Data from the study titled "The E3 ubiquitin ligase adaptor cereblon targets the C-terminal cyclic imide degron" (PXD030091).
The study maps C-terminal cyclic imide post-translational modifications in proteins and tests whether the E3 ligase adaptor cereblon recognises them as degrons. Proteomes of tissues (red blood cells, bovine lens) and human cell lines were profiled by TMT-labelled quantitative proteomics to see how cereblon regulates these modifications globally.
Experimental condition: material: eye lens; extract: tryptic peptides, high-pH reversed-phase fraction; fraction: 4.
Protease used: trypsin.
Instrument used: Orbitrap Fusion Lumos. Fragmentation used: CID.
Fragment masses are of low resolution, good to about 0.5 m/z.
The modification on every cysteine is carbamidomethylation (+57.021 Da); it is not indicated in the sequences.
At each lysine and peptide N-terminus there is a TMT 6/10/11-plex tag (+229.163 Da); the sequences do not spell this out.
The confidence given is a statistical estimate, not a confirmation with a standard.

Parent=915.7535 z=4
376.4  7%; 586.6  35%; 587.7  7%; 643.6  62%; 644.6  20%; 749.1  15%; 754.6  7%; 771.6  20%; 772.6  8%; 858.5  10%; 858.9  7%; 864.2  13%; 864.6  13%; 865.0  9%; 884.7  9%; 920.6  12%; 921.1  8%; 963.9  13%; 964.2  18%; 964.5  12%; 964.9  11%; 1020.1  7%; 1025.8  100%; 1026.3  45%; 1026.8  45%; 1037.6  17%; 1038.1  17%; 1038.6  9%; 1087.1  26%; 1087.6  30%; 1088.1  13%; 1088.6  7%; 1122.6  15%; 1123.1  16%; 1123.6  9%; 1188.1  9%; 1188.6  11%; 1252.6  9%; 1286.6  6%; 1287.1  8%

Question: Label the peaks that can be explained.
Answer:
y1: 376.4
y3: 586.6
y4: 643.6
y5: 771.6
y6: 884.7
b14++: 1037.6
b15++: 1087.1
b16++: 1122.6
b17++: 1188.6
b18++: 1252.6
y5-NH3: 754.6
b19-H2O++: 1286.6
y3 isotope: 587.7
y4 isotope: 644.6
y5 isotope: 772.6

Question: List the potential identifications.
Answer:
1. MLLADQGQSWKEEVVAMQSWLQGPLK (prob. 0.99)

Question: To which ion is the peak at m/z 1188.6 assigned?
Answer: The peak at m/z 1188.6 belongs to b17++, i.e. the first 17 residues (MLLADQGQSWKEEVVAM), charge 2+.